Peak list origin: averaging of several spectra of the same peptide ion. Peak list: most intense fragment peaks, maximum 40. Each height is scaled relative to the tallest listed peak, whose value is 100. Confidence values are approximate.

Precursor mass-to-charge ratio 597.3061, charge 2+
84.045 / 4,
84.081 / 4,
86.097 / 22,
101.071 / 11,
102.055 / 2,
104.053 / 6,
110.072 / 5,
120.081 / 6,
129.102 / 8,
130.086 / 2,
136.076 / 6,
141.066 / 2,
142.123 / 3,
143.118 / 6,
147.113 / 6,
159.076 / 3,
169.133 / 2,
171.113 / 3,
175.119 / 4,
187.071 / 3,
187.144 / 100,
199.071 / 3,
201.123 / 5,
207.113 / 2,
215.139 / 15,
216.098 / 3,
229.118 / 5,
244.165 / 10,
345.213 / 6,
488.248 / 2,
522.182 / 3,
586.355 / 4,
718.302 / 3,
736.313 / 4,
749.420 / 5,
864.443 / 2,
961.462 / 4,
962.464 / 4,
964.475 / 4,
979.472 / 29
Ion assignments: 147.11 y1 +K, 244.17 y2 +P, 345.21 y3 +T, 586.36 y6 +GAL, 749.42 y7 +Y, 864.44 y8 +D, 979.47 y9 +N(+0.98), 215.14 b2 +TI, 736.31 b7, 129.10 y1-H2O, 130.09 y1-NH3, 961.46 y9-H2O, 718.30 b7-H2O, 187.14 a2, 201.12 int(IN(+0.98)-CO), 229.12 int(IN(+0.98)), 84.08 K-NH3 immonium, 86.10 L/I immonium, 136.08 Y immonium, 962.46 y9-H2O isotope
Candidate peptides:
1. TIN(+0.98)DYGALTPK [99%]
Mods: deamidation on N3 | Elemental formula: C53H84N12O19 | Monoisotopic mass: 1192.5976 Da | Matched intensity: 76% | Bonds covered: 8 of 10 | Protein match: Chaperone protein FimC (fimC, P31697) | Protein positions: 225-235 | Taxon: Escherichia coli

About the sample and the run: The sample was obtained from Escherichia coli. Fragmentation used: HCD.